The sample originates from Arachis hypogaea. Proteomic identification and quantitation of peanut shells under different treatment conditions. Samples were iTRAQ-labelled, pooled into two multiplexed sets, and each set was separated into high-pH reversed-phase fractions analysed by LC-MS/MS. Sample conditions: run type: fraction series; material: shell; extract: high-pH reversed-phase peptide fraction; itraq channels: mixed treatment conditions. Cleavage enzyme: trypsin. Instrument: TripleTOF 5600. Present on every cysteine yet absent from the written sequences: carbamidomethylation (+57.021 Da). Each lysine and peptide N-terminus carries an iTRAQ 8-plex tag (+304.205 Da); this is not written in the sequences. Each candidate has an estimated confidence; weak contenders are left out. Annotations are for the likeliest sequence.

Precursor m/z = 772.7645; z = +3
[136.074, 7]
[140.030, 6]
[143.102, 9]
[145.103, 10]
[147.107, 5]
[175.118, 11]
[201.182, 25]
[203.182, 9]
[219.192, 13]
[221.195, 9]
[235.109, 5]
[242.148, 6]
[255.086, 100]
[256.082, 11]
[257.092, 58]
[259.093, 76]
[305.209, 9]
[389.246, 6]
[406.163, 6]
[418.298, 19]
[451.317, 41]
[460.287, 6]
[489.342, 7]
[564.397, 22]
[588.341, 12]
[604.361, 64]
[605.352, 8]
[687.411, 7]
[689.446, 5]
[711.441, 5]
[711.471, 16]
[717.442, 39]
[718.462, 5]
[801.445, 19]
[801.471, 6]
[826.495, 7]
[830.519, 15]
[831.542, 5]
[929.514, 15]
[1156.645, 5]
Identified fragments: y(1) 175.118; cleaved tag 305.209; y(3) 389.246; b(1) 418.298; y(4) 460.287; b(2) 489.342; y(5) 588.341; b(3) 604.361; y(6) 687.411; a(4) 689.446; b(4) 717.442; y(7) 801.445; b(5) 830.519; y(8) 929.514; y(10) 1156.645
Leading candidate: LADILQSDNLQNVQALTR, probability 99%
Mods: only the fixed ones; Monoisotopic mass: 2315.2752 Da; Precursor mass error: -1.5 ppm; Cleavages seen: 13 of 17; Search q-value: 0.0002; Precursor neutral mass: 2315.272 Da